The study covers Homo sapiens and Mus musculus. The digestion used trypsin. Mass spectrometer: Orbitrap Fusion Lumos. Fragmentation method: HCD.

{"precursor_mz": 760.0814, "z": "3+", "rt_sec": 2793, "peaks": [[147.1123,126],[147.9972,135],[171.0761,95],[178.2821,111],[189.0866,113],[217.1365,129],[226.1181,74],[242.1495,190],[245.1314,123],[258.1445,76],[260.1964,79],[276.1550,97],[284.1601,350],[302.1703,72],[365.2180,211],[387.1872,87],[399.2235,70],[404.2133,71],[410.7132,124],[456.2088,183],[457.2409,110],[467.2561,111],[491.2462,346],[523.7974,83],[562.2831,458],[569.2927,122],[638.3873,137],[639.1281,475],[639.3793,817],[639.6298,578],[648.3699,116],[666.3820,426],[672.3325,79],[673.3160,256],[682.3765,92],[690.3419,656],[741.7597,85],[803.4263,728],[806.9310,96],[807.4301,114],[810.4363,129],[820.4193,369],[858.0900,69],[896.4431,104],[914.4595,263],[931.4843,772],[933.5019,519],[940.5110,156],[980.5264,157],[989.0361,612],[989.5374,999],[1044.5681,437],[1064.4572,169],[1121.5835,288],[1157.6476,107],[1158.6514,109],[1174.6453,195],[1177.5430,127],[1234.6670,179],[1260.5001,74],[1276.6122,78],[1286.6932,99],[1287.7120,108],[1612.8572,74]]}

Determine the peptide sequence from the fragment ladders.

With a charge of 3+, the precursor at m/z 760.0814 amounts to 2277.222 Da as a neutral molecule.

Series: y; read from: C-terminus; start: water plus a proton (19.018):
y1 147.1123: +128.0945 = K
y2 276.1550: +129.0427 = E
y3 404.2133: +128.0583 = Q
y4 491.2462: +87.0329 = S
y5 562.2831: +71.0369 = A
y6 690.3419: +128.0588 = Q
y7 803.4263: +113.0844 = L/I
y8 931.4843: +128.0580 = Q
y9 1044.5681: +113.0838 = L/I
y10 1157.6476: +113.0795 = L/I
y11 1286.6932: +129.0456 = E
y 1612.8572: +326.1640 = a gap of unknown composition
What remains between the final y ion and the whole peptide (MH+)? 665.37 = a gap of unknown composition

Beginning at a proton (1.007), read the b ions from the N-terminus:
b2 189.0866: +188.0793 = a gap consistent with G + M, or S + T
b3 302.1703: +113.0837 = L/I
b4 399.2235: +97.0532 = P
b 666.3820: +267.1585 = a gap of unknown composition
b 1121.5835: +455.2015 = a gap of unknown composition
b 1234.6670: +113.0835 = L/I

Result: {188.0793}LP{267.1585}{326.1640}ELLQLQASQEK, incomplete where a mass is shown. Leu and Ile weigh the same, so both are written L.

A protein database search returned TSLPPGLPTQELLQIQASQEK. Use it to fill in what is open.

- TS: calculated 188.080, observed 188.0793
- PGL: calculated 267.158, observed 267.1585
- PTQ: calculated 326.159, observed 326.1640
Peptide mass: 2277.222 Da (calculated).

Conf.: 99%
Peak assignments:
147.1123 → y1
171.0761 → b2-H2O
189.0866 → b2
242.1495 → internal LQ
258.1445 → y2-H2O
276.1550 → y2
284.1601 → b3-H2O
302.1703 → b3
365.2180 → internal LPPG
387.1872 → y3-NH3
399.2235 → b4
404.2133 → y3
456.2088 → internal PTQE
457.2409 → y8-H2O 2+
491.2462 → y4
562.2831 → y5
569.2927 → internal PTQEL
638.3873 → a7
648.3699 → b7-H2O
666.3820 → b7
672.3325 → y6-H2O
673.3160 → y6-NH3
682.3765 → internal PTQELL
690.3419 → y6
803.4263 → y7
806.9310 → y14 2+
807.4301 → y14 2+ M+1
914.4595 → y8-NH3
931.4843 → y8
940.5110 → y17 2+
980.5264 → y18-NH3 2+
989.0361 → y18 2+
989.5374 → y18 2+ M+1
1044.5681 → y9
1121.5835 → b11
1157.6476 → y10
1158.6514 → y10 M+1
1234.6670 → b12
1286.6932 → y11
1612.8572 → y14